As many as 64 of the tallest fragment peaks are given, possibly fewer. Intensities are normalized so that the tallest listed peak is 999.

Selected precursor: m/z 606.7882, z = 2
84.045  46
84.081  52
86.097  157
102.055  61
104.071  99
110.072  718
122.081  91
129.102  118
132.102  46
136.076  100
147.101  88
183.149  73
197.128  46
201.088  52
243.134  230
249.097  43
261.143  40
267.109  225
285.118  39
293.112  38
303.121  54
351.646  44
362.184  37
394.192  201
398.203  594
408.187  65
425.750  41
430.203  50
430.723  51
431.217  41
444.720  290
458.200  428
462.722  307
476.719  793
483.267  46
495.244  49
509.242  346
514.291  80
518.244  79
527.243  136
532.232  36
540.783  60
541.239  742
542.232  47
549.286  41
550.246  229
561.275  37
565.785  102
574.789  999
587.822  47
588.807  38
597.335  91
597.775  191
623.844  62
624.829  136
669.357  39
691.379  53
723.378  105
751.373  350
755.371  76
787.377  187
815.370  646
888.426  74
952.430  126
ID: REGDM(+15.99)PIHEL (99%)
Calculated mass: 1211.5605 Da; Explained intensity: 67%; Bond coverage: 6 of 9; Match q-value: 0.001; Taxon: Homo sapiens; Measured neutral mass: 1211.562 Da
Peak labels:
84.045 → Imm-E-H2O
86.097 → Imm-L/I
102.055 → Imm-E
110.072 → Imm-H
132.102 → y1
243.134 → y2-H2O
249.097 → int(HE-H2O)
261.143 → y2
267.109 → int(HE)
303.121 → b5++
351.646 → b6++
398.203 → y3
408.187 → b7++
430.203 → a4
458.200 → b4
476.719 → b8++
532.232 → b9-H2O++
541.239 → b9++
574.789 → prec-CH4SO++
597.775 → prec-H2O++
691.379 → y6-CH4SO
751.373 → b7-CH4SO
755.371 → y6
787.377 → a7
815.370 → b7
888.426 → b8-CH4SO
952.430 → b8

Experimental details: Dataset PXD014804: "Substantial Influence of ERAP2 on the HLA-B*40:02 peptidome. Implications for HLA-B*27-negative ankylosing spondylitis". organism=Homo sapiens. The sample: strain: HMy2.C1R transfected with HLA-B*40:02; material: B lymphoblastoid cells; extract: HLA class I-bound peptides (W6/32 immunoaffinity, acid elution). The spectra come from peptides that were not subjected to protease digestion. Spectra were acquired by HCD fragmentation; the instrument was Q Exactive.